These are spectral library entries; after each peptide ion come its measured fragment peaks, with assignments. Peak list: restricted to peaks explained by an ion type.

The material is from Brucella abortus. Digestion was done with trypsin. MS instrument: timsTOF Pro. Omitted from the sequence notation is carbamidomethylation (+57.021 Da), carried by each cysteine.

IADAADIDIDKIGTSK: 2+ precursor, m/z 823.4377
300.155 4 b_3
371.189 3 b_4
392.218 1 y_4
505.295 5 y_5
557.258 14 b_6
633.395 3 y_6
638.334 1 y_12++
670.342 1 b_7
673.855 4 y_13++
748.422 4 y_7
814.927 2 p-NH3++
815.429 2 p-NH3++ iso1
861.505 3 y_8
976.526 8 y_9
1089.616 4 y_10
1204.646 3 y_11
1275.683 3 y_12
1461.740 7 y_14
1532.794 3 y_15
1645.868 100 p
Est. probability: 99%